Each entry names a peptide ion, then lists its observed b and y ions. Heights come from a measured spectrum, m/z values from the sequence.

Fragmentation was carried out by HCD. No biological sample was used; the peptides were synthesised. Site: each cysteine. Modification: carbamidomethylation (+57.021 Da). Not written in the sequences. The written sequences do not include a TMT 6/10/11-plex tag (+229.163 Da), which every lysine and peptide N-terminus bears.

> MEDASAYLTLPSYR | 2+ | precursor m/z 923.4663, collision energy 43
175.119 (77) y1
338.182 (18) y2
361.211 (50) b1
425.214 (5) y3
490.253 (32) b2
522.267 (53) y4
605.280 (100) b3
635.351 (14) y5
676.317 (27) b4
736.399 (10) y6
763.349 (49) b5
834.386 (68) b6
849.483 (5) y7
997.450 (37) b7
1012.546 (4) y8
1083.583 (5) y9
1110.534 (9) b8
1170.615 (4) y10
1211.582 (4) b9
1241.652 (20) y11
1356.679 (4) y12
1485.722 (3) y13
1671.814 (4) b13

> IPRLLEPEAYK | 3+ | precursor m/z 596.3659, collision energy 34
270.173 (1) y2^2
298.708 (11) b3^2
343.254 (23) b1
355.250 (2) b4^2
376.276 (20) y1
411.792 (8) b5^2
418.739 (27) y5^2
476.313 (100) b6^2
524.839 (4) b7^2
539.339 (17) y2
589.361 (33) b8^2
610.376 (29) y3
624.879 (10) b9^2
706.411 (4) b10^2
722.922 (29) y10^2
739.419 (6) y4
836.472 (40) y5
951.619 (4) b6
965.514 (2) y6
1078.598 (1) y7

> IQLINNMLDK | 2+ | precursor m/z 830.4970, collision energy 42
343.254 (54) b1
376.276 (80) y1
471.313 (100) b2
491.303 (19) y2
584.397 (52) b3
604.387 (16) y3
697.481 (17) b4
735.427 (9) y4
811.524 (13) b5
849.470 (9) y5
925.567 (13) b6
963.513 (13) y6
1056.607 (4) b7
1076.597 (7) y7
1169.691 (3) b8
1189.681 (3) y8
1284.718 (3) b9
1317.740 (2) y9

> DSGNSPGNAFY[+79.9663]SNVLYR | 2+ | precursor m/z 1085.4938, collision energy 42
175.119 (100) y1
338.182 (31) y2
345.197 (100) b1
432.229 (35) b2
451.266 (30) y3
489.251 (35) b3
550.335 (17) y4
603.294 (85) b4
664.378 (11) y5
690.326 (73) b5
751.410 (13) y6
787.378 (4) b6
844.400 (14) b7
913.399 (4) y16^2
958.443 (28) b8
994.439 (6) y7
1029.480 (26) b9
1141.508 (5) y8
1176.548 (6) b10
1212.545 (4) y9
1480.662 (6) y12
1567.694 (3) y13

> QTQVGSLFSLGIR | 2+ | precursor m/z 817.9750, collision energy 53
175.119 (88) y1
288.203 (7) y2
345.224 (10) y3
358.229 (100) b1
458.309 (11) y4
459.276 (40) b2
545.341 (3) y5
587.335 (54) b3
686.403 (12) b4
692.409 (2) y6
743.425 (18) b5
830.457 (16) b6
943.541 (2) b7
949.547 (2) y9

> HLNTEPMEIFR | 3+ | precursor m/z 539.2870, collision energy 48
175.119 (22) y1
184.118 (9) b1^2
240.660 (3) b2^2
297.682 (21) b3^2
322.187 (7) y2
348.206 (2) b4^2
367.229 (100) b1
435.271 (9) y3
480.313 (20) b2
564.314 (7) y4
594.356 (9) b3
695.354 (7) y5
792.407 (11) y6

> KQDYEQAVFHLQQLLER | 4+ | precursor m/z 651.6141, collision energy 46
175.119 (30) y1
294.218 (4) b1^2
304.162 (4) y2
358.247 (5) b2^2
415.760 (100) b3^2
417.246 (5) y3
497.292 (18) b4^2
530.330 (7) y4
561.813 (58) b5^2
587.428 (5) b1
625.843 (80) b6^2
658.388 (8) y5
661.361 (35) b7^2
710.895 (7) b8^2
715.487 (2) b2
784.430 (2) b9^2
786.447 (11) y6
810.446 (1) b16^3
830.514 (9) b3
899.531 (14) y7
993.577 (2) b4
1036.590 (4) y8
1122.620 (10) b5
1183.658 (2) y9
1250.678 (4) b6
1321.715 (2) b7

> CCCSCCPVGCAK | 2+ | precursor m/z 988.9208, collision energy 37
376.276 (44) y1
390.201 (34) b1
447.313 (30) y2
550.232 (21) b2
607.344 (29) y3
664.365 (100) y4
710.262 (27) b3
763.433 (8) y5
797.294 (33) b4
860.486 (98) y6
957.325 (39) b5
1020.517 (40) y7
1117.355 (83) b6
1180.547 (16) y8
1214.408 (11) b7
1267.579 (22) y9
1313.477 (61) b8
1370.498 (20) b9
1427.610 (17) y10
1530.529 (17) b10
1587.641 (13) y11
1601.566 (12) b11